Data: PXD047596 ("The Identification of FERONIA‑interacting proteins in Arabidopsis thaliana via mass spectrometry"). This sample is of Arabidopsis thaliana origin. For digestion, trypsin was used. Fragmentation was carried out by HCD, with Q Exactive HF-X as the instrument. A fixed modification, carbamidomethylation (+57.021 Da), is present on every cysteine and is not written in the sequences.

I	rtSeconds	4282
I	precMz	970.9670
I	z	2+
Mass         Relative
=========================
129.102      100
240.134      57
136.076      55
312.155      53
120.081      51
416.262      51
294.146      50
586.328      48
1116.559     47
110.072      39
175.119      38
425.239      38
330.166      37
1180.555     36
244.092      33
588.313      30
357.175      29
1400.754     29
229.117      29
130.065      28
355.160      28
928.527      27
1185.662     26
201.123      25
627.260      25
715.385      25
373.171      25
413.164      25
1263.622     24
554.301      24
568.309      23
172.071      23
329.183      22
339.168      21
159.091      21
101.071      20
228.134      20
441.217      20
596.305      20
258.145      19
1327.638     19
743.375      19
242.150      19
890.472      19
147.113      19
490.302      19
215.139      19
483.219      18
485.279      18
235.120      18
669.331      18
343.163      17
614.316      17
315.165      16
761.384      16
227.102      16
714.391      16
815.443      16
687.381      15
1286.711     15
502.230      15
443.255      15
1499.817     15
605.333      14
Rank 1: EKDAGIFPEADVDLFM[Oxidation]K
ID confidence: secure, 99%
Mods: oxidation on M16 | Molecular formula: C87H133N19O29S | Theoretical neutral mass: 1939.9237 Da | Explained intensity: 45% | Bond coverage: 9 of 16 | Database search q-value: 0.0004 | Residues the ladder does not order: E1-K2, A4-I6, P8-V12
What each peak is: F immonium at 120.081 | y1-H2O at 129.102 | y1 at 147.113 | b2-H2O at 240.134 | internal AGI at 242.150 | internal DAG at 244.092 | b2 at 258.145 | y2 at 294.146 | internal KDA at 315.165 | b3-H2O at 355.160 | internal DAGI at 357.175 | b3 at 373.171 | internal PEAD at 413.164 | y3 at 441.217 | b5-H2O at 483.219 | y4-CH4SO at 490.302 | y4 at 554.301 | b6-H2O at 596.305 | y5-CH4SO at 605.333 | b6 at 614.316 | internal PEADVD at 627.260 | y5 at 669.331 | b7-H2O at 743.375 | b7 at 761.384 | y10-CH4SO at 1116.559 | y10 at 1180.555 | y11-CH4SO at 1263.622